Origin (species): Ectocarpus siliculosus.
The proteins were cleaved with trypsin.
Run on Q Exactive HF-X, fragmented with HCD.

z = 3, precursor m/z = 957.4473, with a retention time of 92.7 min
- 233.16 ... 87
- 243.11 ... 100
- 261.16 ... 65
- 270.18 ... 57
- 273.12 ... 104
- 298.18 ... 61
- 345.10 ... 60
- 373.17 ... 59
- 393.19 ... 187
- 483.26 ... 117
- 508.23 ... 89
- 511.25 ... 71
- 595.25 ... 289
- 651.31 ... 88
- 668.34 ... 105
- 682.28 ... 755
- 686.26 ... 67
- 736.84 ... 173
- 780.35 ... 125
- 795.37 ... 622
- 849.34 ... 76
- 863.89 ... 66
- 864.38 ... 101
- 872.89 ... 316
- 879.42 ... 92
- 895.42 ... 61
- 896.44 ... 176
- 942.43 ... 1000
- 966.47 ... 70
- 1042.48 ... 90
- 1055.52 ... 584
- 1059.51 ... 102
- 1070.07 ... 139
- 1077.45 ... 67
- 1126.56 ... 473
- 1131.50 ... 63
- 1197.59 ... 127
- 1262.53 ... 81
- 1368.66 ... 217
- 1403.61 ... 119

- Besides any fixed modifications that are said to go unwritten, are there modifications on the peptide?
  No.

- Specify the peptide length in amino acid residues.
  Peptide length = 27 residues.

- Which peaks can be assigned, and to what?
  393.19 (y3 +MSR); 595.25 (y5 +SD); 682.28 (y6 +S); 795.37 (y7 +L); 942.43 (y8 +F); 1055.52 (y9 +L); 1126.56 (y10 +A); 1197.59 (y11 +A); 1368.66 (y13 +GN); 273.12 (b3 +ANS); 483.26 (b5 +PL); 668.34 (b7 +GQ); 896.44 (b9 +DL); 1059.51 (b10 +Y); 1403.61 (b13 +NDD); 651.31 (b7-NH3); 879.42 (b9-NH3); 1042.48 (b10-NH3); 233.16 (int(LF-CO)); 243.11 (int(GNA)); 261.16 (int(LF)); 298.18 (int(SPL)); 345.10 (int(NDD)); 511.25 (int(PLGQD))

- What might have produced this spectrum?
  ANSPLGQDLYNDDVGNAALFLSSDMSR [0.99]

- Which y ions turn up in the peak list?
  y3, y5, y6, y7, y8, y9, y10, y11 and y13.

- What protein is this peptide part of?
  Enoyl-(Acyl carrier protein) reductase (Esi_0036_0144, D8LLF7), residues 308 to 334.

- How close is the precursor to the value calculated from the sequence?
  Error in ppm: +0.4 (calculated m/z 957.4469).